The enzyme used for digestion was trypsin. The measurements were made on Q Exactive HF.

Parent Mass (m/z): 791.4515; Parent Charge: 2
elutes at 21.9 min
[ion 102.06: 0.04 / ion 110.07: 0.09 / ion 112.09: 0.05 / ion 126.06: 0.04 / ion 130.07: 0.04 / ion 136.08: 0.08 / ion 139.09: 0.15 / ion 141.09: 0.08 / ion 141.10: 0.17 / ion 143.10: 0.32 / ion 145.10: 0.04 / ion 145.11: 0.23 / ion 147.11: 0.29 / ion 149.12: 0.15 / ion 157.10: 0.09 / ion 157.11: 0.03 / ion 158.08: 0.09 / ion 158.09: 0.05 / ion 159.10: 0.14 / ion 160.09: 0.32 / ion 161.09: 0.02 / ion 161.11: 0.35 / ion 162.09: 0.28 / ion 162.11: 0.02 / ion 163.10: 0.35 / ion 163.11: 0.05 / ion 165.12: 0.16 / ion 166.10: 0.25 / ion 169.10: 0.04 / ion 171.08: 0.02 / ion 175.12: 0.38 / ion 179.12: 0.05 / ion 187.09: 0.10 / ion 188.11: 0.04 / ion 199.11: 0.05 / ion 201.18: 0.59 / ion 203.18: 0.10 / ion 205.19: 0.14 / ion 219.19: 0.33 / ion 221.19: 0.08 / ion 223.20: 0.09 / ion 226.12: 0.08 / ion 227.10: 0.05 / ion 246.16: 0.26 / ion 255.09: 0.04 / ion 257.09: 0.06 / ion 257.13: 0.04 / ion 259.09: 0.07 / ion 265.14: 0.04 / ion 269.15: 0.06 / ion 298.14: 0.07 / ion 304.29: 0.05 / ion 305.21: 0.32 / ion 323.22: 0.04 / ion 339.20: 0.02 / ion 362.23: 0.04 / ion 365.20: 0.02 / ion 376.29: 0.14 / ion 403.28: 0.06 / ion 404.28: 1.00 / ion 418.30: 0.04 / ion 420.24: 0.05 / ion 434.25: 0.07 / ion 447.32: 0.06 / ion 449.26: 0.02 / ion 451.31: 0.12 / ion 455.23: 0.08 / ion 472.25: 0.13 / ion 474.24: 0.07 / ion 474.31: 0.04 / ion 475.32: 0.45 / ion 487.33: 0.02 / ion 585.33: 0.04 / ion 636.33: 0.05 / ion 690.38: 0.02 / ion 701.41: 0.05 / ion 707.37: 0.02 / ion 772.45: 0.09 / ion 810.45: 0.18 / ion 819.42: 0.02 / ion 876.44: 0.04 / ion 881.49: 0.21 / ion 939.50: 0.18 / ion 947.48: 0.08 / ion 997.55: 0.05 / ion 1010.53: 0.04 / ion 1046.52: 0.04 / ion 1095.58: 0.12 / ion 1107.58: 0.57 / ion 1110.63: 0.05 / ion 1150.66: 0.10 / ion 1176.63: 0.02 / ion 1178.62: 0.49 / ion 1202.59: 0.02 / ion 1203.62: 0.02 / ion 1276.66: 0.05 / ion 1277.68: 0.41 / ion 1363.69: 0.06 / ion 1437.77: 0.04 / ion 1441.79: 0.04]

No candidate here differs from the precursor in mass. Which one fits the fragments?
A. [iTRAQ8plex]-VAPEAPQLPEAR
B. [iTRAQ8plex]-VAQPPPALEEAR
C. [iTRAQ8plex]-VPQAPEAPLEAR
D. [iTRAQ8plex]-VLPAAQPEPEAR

The answer is A.

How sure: 99%
Peaks accounted for: 175.12 (y(1)); 246.16 (y(2)); 472.25 (y(4)); 585.33 (y(5)); 810.45 (y(7)); 881.49 (y(8)); 1010.53 (y(9)); 1107.58 (y(10)); 1178.62 (y(11)); 404.28 (b(1)); 475.32 (b(2)); 701.41 (b(4)); 772.45 (b(5)); 997.55 (b(7)); 1110.63 (b(8)); 157.11 (y(1)-H2O); 158.09 (y(1)-NH3); 455.23 (y(4)-NH3); 376.29 (a(1)); 447.32 (a(2)); 298.14 (int. APE); 339.20 (int. PQL); 636.33 (int. PEAPQL); 102.06 (imm. E); 112.09 (imm. R-NH3); 305.21 (whole tag)